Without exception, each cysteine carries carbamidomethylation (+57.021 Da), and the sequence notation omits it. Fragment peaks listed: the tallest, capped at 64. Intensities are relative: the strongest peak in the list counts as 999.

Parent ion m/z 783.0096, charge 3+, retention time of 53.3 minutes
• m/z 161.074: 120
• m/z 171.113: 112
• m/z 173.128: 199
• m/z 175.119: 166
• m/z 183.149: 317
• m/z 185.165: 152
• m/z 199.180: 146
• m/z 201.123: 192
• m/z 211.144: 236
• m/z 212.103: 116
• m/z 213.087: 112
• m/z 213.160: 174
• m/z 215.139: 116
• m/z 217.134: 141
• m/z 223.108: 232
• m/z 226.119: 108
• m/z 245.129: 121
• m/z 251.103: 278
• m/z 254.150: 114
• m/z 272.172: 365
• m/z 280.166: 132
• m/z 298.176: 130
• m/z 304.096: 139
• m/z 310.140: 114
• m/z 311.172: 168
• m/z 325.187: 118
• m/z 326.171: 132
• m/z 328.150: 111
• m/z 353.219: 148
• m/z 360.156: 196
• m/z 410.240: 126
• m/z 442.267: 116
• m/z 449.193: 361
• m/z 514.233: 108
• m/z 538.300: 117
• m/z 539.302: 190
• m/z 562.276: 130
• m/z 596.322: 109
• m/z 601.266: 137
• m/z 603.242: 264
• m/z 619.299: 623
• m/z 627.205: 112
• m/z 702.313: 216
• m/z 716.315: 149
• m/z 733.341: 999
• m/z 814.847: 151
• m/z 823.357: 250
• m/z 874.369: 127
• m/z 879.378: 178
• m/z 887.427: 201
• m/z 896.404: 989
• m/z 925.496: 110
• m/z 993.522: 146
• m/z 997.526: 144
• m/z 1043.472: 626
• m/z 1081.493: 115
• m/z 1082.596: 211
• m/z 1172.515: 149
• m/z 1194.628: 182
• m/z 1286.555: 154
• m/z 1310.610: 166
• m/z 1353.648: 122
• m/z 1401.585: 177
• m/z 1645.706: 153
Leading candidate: GMDPLSTPFDNEFYNGLCNR (99%)
Modified residues: only the fixed ones
Formula: C101H147N27O34S2
Calculated monoisotopic mass: 2346.0045 Da
Explained intensity: 63%
Bonds covered: 14 of 19
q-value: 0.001
Organism: Homo sapiens
Specificity: one end was not made by the enzyme
Order taken from the database: G1-D3, P4-L5, P8-F9, C18-N19
Interpreted peaks: a2+ (161.07) | internal-GL (171.11) | internal-LS-CO (173.13) | y1+ (175.12) | internal-PL-CO (183.15) | internal-LS (201.12) | internal-PL (211.14) | internal-DP (213.09) | internal-PF-CO (217.13) | internal-PF (245.13) | internal-PLS-H2O (280.17) | internal-PLS (298.18) | b3+ (304.10) | internal-DPL (326.17) | internal-PFD (360.16) | y3+ (449.19) | b5+ (514.23) | y4+ (562.28) | b6+ (601.27) | internal-PFDNE (603.24) | y5+ (619.30) | b7+ (702.31) | y6-NH3+ (716.32) | y6+ (733.34) | y13-NH3++ (814.85) | y13++ (823.36) | y7-NH3+ (879.38) | y7+ (896.40) | y8+ (1043.47) | y9+ (1172.52) | y10+ (1286.56) | y11+ (1401.59) | y13+ (1645.71)

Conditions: The sample was taken from Homo sapiens. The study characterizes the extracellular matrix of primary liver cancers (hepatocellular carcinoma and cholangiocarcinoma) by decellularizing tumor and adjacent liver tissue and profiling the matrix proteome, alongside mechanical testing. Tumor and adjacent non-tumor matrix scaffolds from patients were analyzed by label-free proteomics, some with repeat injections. Proteins were subjected to digestion with trypsin. Instrument: Orbitrap Fusion Lumos (fragmentation by HCD).